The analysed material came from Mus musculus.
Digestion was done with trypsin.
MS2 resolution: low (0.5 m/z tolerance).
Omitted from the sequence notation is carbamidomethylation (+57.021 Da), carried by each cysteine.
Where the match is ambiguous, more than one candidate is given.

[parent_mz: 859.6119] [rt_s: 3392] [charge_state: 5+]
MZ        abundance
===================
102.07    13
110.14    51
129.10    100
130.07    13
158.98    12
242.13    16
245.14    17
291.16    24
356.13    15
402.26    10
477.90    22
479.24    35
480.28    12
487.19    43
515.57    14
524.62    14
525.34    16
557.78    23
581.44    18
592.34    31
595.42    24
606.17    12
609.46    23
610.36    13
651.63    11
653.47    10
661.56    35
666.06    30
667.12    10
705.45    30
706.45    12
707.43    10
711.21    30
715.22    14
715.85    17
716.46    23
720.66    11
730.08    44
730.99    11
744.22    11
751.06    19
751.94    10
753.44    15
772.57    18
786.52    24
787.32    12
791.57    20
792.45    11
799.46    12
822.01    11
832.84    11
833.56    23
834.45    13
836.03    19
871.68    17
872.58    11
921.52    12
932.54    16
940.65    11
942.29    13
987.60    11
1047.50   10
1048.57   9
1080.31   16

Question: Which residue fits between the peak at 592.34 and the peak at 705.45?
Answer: The gap amounts to 113.11; the matching residue is leucine or isoleucine (L/I) at residue mass 113.08.

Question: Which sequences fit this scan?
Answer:
1) LKCGSGPVHISGQHLVAVEEDAESEDEDEEDVKLLGMSGK | 0.99

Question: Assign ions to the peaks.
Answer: 129.10 is y1-H2O; 110.14 is imm. H; 730.08 is b14^2; 661.56 is b13^2; 479.24 is y5; 592.34 is y6; 711.21 is y13^2; 705.45 is y7; 786.52 is b15^2; 291.16 is y3; 833.56 is y8; 836.03 is b16^2; 242.13 is b2; 525.34 is b10^2; 932.54 is y9; 834.45 is y8 isotope; 480.28 is y5 isotope; 799.46 is b8; 706.45 is y7 isotope; 653.47 is y12^2; 402.26 is b3; 1047.50 is y10 or y29-H2O^3

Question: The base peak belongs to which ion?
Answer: m/z 129.10 is assigned as y1-H2O, that is, the last residue (K), charge 1+ after loss of water.

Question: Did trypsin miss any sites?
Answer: Count: 2. Location: after K2 and K33.